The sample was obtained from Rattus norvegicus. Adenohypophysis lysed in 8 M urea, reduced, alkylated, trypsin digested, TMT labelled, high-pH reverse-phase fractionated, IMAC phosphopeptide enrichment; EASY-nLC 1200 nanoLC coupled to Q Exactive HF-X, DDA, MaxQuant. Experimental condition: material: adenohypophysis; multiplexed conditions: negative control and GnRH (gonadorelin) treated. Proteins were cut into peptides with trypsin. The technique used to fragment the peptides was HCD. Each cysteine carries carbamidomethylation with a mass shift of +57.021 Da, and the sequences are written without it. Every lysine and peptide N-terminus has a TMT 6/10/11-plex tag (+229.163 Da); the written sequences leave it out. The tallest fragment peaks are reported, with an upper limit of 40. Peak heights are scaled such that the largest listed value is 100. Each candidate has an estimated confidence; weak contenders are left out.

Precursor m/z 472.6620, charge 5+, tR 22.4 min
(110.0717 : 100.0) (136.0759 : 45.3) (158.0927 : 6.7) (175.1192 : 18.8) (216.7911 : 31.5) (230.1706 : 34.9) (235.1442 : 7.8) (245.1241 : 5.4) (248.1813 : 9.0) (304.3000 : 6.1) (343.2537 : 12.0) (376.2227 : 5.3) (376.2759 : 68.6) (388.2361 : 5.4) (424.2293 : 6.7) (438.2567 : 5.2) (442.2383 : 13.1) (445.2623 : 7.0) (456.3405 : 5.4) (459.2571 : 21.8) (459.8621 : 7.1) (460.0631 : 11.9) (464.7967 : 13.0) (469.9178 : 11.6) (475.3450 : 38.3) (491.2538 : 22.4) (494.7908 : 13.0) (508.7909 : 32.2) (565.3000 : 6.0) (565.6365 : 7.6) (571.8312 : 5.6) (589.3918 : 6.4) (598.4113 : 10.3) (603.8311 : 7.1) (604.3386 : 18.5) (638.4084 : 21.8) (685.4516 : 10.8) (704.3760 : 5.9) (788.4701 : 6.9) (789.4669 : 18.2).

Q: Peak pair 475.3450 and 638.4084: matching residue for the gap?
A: Gap 163.0634: tyrosine (Y), residue mass 163.0633.

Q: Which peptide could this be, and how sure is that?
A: ERPAYAVHGNM[Oxidation]LHYVK [firm, 99%]

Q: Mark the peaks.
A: Imm-H (110.0717), Imm-Y (136.0759), tag ion (230.1706), y1 (376.2759), y4++ (388.2361), b10+++ (442.2383), b6++ (459.2571), parent-CH4SO^5 (459.8621), parent-CH4SO^5 isotope (460.0631), y2 (475.3450), b11+++ (491.2538), b7++ (508.7909), y8-CH4SO++ (571.8312), y8++ (603.8311), y3 (638.4084)

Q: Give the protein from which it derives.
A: Coatomer subunit alpha (Copa, G3V6T1), residues 325 to 340 (not unique: other genes encoding it, 1).

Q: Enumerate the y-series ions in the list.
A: y1, y2, y3, y4 and y8.